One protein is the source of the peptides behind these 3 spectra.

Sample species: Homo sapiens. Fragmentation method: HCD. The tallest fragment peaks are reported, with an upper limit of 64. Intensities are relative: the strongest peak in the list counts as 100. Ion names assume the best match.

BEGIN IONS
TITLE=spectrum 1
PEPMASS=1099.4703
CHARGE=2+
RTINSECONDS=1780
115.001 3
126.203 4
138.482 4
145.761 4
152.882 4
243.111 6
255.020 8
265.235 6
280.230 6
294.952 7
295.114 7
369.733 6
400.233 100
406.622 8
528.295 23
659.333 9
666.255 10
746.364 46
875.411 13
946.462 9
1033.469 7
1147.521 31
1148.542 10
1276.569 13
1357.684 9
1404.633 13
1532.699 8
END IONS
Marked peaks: NQ internal at 243.111, b2 at 295.114, y3 at 400.233, y4 at 528.295, y5 at 659.333, b5 at 666.255, y6 at 746.364, y7 at 875.411, y8 at 946.462, y9 at 1033.469, y10 at 1147.521, y11 at 1276.569, y12 at 1404.633, y13 at 1532.699
Rank 1: MYNQEQQENSAESMQPQR
Certainty: almost certain

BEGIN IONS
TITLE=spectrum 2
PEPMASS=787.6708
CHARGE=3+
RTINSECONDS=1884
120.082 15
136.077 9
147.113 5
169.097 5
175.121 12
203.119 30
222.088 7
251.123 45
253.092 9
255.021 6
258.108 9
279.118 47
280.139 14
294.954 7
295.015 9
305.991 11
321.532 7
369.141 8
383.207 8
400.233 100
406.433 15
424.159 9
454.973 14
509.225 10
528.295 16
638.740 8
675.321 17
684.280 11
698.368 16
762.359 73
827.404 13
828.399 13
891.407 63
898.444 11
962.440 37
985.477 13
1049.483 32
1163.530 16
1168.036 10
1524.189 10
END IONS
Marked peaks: imm F at 120.082, imm Y at 136.077, y1 at 175.121, a2 at 251.123, b2 at 279.118, y3-NH3 at 383.207, y3 at 400.233, y4 at 528.295, y5 at 675.321, b5 at 684.280, y6-CH4SO at 698.368, y6 at 762.359, y7-CH4SO at 827.404, y7 at 891.407, y8-CH4SO at 898.444, y8 at 962.440, y9-CH4SO at 985.477, y9 at 1049.483, y10 at 1163.530
Rank 1: FMYNQEQQENSAESM(ox)QPQR
Certainty: almost certain

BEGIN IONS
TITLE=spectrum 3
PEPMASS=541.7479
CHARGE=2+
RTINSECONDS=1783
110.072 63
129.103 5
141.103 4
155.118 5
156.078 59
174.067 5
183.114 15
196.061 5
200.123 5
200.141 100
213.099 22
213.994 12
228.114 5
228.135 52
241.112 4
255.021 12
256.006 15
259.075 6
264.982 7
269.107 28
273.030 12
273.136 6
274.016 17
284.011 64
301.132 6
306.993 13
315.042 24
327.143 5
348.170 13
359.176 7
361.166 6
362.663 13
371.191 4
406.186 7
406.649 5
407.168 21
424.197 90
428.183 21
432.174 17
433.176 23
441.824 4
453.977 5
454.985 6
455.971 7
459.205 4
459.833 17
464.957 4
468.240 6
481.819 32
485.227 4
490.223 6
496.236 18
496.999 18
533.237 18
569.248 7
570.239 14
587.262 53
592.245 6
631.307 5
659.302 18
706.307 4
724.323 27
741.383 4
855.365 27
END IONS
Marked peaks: imm H at 110.072, y1 at 156.078, a2 at 200.141, y2 at 213.099, b2 at 228.135, MH-CO internal at 241.112, MH internal at 269.107, HY-CO internal at 273.136, HY internal at 301.132, y3 at 327.143, b3 at 359.176, y6++ at 362.663, y4-H2O at 406.186, y4-NH3 at 407.168, y4 at 424.197, y7++ at 428.183, MHY internal at 432.174, a4 at 468.240, b4 at 496.236, precursor-NH3++ at 533.237, y5-NH3 at 570.239, y5 at 587.262, a5 at 631.307, b5 at 659.302, y6 at 724.323, y7 at 855.365
Rank 1: NIMHYPNGH
Certainty: almost certain

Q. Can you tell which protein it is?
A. Nuclear receptor subfamily 1 group D member 2 (NR1D2, Q14995).

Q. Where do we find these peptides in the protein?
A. FMYNQEQQENSAESMQPQR (265-283), MYNQEQQENSAESMQPQR (266-283), NIMHYPNGH (326-334).

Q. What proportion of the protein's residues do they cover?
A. Coverage by residue: 28 of 579 (5%).